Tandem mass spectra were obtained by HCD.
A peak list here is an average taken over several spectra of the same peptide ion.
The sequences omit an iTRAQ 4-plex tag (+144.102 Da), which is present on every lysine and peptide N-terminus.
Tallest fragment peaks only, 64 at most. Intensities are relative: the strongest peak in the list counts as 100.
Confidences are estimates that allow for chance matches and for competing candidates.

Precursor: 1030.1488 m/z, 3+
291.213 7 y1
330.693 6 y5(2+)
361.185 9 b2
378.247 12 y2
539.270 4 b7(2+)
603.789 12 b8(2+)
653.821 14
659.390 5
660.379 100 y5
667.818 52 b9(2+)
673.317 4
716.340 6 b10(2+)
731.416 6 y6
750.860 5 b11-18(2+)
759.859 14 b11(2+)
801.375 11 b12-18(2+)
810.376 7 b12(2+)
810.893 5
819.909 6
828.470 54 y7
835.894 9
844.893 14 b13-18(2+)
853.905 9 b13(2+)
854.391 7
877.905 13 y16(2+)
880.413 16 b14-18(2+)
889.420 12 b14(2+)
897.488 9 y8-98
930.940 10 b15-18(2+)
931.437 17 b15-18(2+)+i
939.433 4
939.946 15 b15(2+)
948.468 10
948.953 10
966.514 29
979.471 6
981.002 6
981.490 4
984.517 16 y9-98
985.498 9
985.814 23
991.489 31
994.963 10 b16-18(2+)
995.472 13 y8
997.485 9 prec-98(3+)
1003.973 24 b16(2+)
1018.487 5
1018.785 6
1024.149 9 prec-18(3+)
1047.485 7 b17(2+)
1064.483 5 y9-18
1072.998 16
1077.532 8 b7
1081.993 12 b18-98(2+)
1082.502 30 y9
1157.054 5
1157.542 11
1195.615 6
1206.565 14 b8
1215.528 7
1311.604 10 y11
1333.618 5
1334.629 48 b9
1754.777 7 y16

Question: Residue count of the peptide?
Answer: The peptide has 25 residues.

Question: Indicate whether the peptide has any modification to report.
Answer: Yes, namely phosphorylation on S18.

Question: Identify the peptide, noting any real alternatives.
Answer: TDGKEEEEQPSTSATQSS[Phospho]PAPGQSK
Confidence in the match: confident

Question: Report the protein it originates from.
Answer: Histone acetyltransferase p300 (Ep300, B2RWS6), residues 1020 to 1044.